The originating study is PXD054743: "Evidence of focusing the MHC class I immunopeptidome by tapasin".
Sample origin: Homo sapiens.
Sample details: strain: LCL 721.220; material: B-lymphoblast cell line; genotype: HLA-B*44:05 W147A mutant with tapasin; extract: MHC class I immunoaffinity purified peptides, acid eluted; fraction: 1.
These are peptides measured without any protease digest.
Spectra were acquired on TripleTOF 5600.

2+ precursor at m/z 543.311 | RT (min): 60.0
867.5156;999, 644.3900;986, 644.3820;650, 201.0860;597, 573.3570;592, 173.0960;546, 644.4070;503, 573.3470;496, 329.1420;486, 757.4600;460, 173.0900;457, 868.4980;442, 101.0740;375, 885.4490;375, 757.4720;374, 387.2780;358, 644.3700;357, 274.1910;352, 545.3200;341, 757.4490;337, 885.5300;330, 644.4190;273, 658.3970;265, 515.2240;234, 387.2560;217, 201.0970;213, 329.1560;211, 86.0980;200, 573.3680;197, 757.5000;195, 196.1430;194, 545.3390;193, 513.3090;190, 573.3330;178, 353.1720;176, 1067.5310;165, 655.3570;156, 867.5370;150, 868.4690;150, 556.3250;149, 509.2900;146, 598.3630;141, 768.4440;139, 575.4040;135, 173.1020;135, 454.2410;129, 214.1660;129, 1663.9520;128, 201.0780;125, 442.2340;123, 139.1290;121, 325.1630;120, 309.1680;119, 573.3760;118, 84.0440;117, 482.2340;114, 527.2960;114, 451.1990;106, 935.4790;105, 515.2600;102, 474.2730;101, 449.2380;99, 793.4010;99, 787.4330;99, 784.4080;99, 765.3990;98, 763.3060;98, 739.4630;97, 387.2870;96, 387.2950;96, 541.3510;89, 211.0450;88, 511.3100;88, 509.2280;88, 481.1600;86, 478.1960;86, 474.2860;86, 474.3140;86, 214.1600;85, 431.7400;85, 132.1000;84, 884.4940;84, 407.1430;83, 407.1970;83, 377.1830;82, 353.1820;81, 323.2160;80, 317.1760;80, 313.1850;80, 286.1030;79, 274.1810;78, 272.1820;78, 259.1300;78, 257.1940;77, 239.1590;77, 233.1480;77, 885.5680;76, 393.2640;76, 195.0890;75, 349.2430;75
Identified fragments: 274.1910 y2, 387.2780 y3, 573.3470 y4, 644.3900 y5, 757.4720 y6, 885.5300 y7, 201.0860 b2, 329.1420 b3, 442.2340 b4, 556.3250 y4-NH3, 868.4980 y7-NH3, 173.0900 a2, 313.1850 int QLA, 84.0440 imm. E-H2O, 86.0980 imm. L/I
Top hit: AEQLAWLRV (99%)
Modifications: none; Molecular formula: C50H80N14O13; Theoretical neutral mass: 1084.6029 Da; Matched intensity: 28%; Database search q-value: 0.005; Protein: Transcription factor IIIB 50 kDa subunit (BRF2, Q9HAW0); Protein positions: 277-285; Organism: Homo sapiens; Residues whose order the peaks leave open: A1-E2, R8-V9